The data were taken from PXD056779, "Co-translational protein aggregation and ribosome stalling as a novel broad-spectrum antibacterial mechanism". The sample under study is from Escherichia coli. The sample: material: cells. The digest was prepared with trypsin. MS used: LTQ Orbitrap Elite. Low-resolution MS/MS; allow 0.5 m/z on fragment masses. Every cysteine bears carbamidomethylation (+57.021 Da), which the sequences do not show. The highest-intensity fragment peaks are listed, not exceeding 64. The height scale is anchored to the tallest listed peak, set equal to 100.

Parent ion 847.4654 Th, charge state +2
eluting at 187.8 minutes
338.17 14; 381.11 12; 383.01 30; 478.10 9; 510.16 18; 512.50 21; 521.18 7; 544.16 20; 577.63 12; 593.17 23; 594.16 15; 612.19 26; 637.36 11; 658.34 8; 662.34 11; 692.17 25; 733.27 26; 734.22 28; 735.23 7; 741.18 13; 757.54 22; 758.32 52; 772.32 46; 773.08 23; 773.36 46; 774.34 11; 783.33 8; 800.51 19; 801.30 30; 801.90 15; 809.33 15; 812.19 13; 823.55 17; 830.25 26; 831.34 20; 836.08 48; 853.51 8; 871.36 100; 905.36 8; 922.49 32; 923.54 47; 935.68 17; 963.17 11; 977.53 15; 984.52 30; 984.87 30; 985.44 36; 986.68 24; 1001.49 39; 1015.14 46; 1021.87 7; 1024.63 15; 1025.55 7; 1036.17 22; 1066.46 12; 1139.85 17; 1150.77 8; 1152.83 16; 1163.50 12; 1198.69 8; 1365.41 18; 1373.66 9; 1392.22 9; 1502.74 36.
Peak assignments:
544.16	y5
658.34	y6 +N
772.32	y7 +N
871.36	y8 +V
984.52	y9 +L
1198.69	y11 +DV
733.27	y14^2 +GPI
383.01	b4
922.49	b9
853.51	y8-H2O
478.10	b5-H2O
593.17	b6-H2O
1373.66	b14-H2O
1502.74	b15-NH3
Best match: DIGPIDVLVNNAGIQR [0.99]
Theoretical neutral mass: 1692.9159 Da
Precursor mass error: +0.2 ppm
Share of listed intensity explained: 28%
Bonds covered: 8 of 15
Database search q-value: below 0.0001
Protein: 5-keto-D-gluconate 5-reductase (idnO, P0A9P9)
Residues: 83-98
Order not shown by the fragments: D1-I2, G3-P4, D6-V7, A12-R16